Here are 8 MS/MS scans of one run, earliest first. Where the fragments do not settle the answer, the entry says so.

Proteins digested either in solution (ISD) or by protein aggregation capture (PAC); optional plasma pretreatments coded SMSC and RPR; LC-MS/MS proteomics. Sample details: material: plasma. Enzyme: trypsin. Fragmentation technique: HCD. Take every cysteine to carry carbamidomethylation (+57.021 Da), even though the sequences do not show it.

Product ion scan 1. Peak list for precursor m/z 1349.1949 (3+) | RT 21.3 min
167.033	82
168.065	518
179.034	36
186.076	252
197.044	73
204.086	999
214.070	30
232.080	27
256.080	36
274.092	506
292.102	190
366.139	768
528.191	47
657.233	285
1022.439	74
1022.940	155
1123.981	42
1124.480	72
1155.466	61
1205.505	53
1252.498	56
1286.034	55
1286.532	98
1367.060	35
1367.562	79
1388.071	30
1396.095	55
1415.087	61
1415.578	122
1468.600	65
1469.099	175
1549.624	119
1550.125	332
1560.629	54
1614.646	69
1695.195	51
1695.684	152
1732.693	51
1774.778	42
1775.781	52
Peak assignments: none made
Match: no peptide assigned
Precursor neutral mass: 4044.563 Da

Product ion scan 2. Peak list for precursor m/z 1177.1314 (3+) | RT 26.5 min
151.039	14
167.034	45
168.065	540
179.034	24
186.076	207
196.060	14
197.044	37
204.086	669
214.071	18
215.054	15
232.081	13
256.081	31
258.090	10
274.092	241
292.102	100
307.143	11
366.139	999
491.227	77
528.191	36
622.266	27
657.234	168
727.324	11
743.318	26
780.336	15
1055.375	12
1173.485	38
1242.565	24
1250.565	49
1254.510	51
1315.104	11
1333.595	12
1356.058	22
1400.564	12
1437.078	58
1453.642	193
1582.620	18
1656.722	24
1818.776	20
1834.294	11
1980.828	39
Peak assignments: 168.065 HexNAc-2H2O | 186.076 HexNAc-H2O | 204.086 HexNAc | 274.092 NeuAc-H2O | 292.102 NeuAc | 307.143 y2 | 366.139 HexHexNAc | 491.227 y4 | 528.191 Hex2HexNAc | 622.266 y5 | 657.234 HexHexNAcNeuAc | 727.324 Y1++ | 743.318 b7-NH3 | 780.336 y7 | 1250.565 Y0 | 1453.642 Y1 | 1656.722 Y2 | 1818.776 Y3 | 1980.828 Y4
Match: LGN[Glycan:HexNAc5Hex6NeuAc1]WSAMPSCK (high, 90%)
Theoretical neutral mass: 3528.3676 Da | Precursor neutral mass: 3528.372 Da | Order not shown by the fragments: L1-W4, S5-A6, P8-S9, C10-K11

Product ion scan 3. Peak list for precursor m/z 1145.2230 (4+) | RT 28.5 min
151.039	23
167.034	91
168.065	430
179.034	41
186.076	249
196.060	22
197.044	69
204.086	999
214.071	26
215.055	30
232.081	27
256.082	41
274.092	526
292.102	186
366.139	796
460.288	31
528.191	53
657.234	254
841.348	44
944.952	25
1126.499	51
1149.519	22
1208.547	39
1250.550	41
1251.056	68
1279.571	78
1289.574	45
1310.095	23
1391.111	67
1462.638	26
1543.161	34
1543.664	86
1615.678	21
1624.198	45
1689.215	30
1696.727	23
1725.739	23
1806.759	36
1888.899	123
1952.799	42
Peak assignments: none made
Match: none found
Precursor neutral mass: 4576.863 Da

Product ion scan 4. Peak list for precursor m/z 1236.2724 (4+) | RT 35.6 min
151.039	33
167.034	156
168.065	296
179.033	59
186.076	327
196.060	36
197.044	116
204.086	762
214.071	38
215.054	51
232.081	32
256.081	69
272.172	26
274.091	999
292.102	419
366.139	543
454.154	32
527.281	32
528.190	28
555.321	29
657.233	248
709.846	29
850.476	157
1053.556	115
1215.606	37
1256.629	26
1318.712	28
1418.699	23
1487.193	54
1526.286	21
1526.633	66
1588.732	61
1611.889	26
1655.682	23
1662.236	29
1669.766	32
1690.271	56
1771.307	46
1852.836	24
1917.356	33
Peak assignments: none made
Match: unknown
Precursor neutral mass: 4941.060 Da

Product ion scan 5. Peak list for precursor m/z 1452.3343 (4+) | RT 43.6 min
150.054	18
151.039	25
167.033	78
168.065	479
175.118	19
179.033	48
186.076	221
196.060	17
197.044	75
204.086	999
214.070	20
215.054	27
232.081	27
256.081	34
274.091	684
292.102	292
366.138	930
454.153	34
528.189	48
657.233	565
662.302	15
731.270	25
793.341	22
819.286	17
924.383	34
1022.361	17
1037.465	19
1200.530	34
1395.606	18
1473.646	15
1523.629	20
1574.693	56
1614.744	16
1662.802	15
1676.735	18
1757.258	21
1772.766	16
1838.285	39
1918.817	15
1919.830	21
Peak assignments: 168.065 HexNAc-2H2O | 175.118 y1 | 186.076 HexNAc-H2O | 204.086 HexNAc | 274.091 NeuAc-H2O | 292.102 NeuAc | 366.138 HexHexNAc | 528.189 Hex2HexNAc | 657.233 HexHexNAcNeuAc | 662.302 y5 | 793.341 y6 | 924.383 y7 | 1037.465 y8 | 1200.530 y9 | 1574.693 Y1++ | 1757.258 Y3++ | 1838.285 Y4++
Match: DHEN[Glycan:HexNAc5Hex6NeuAc3]GTGTNTYAALNSVYLMMNNQMR (high, 90%)
Theoretical neutral mass: 5805.2903 Da | Precursor neutral mass: 5805.308 Da | Order not shown by the fragments: D1-V17, N22-M25

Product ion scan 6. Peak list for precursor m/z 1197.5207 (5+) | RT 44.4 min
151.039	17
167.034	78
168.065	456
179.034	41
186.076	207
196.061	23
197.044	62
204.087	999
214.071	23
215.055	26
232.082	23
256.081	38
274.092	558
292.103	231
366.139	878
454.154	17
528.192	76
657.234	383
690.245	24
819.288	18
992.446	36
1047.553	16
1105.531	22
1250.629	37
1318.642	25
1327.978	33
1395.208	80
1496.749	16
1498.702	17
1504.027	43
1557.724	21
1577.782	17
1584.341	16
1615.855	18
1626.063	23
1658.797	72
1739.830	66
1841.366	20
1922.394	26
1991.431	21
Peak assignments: none made
Match: no peptide assigned
Precursor neutral mass: 5982.567 Da

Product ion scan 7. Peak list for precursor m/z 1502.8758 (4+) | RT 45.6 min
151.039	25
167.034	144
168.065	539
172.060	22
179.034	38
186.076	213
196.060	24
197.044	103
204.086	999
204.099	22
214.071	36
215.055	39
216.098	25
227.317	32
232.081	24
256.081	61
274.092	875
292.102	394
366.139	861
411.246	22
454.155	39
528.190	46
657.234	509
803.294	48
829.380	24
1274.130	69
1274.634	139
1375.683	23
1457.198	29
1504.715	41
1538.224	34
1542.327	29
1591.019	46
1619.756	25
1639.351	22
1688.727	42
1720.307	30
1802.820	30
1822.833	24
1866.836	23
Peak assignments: none made
Match: unknown
Precursor neutral mass: 6007.474 Da

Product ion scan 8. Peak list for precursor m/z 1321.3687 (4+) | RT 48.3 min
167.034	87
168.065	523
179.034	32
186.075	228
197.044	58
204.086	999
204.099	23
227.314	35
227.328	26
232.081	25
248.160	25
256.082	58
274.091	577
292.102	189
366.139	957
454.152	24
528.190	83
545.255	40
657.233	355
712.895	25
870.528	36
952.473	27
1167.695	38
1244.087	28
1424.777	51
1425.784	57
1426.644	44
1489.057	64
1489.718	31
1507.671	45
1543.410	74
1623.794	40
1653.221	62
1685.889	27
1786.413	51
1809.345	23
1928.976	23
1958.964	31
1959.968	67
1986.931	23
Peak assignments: none made
Match: unknown
Precursor neutral mass: 5281.446 Da